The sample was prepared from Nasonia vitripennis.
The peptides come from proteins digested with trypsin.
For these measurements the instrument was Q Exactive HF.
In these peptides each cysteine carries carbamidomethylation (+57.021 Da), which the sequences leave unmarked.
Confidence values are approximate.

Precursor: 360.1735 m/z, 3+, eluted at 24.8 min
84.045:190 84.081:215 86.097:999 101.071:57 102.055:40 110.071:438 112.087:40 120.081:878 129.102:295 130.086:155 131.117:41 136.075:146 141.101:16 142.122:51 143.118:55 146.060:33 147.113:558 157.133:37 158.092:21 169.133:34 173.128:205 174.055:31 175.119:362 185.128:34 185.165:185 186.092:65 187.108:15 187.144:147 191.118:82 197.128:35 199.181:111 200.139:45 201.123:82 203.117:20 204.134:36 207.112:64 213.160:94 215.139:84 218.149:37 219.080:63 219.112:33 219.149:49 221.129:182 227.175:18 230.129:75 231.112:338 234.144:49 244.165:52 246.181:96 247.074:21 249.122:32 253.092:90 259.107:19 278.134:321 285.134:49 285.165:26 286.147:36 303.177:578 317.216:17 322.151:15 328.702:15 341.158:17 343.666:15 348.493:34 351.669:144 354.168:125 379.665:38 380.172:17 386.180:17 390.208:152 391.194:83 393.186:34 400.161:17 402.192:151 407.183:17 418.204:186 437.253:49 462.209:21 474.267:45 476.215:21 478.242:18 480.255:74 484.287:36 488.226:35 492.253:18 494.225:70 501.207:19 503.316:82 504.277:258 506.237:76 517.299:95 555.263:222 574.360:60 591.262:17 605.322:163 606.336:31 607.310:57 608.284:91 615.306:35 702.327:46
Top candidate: QFTFHDQR - near certain, 99%
Calculated mass: 1077.4992 Da | Matched intensity: 37% | Backbone bonds with an ion: 6 of 7
Labelled peaks: F immonium (120.08); y2+ (303.18); H immonium (110.07); y1+ (175.12); y4++ (278.13); y4+ (555.26); Q-NH3 immonium (84.05); y3+ (418.20); y6++ (402.19); y5++ (351.67); p-H2O+++ (354.17); b4-H2O+ (506.24); a1+ (101.07); y5+ (702.33); R-NH3 immonium (112.09); b6-H2O++ (379.67); y2-NH3+ (286.15); y6-H2O++ (393.19); y2-H2O+ (285.17); y1-NH3+ (158.09); b2-NH3+ (259.11); internal-TFHD (501.21); internal-TFH (386.18); internal-FHD (400.16); b5-H2O++ (322.15)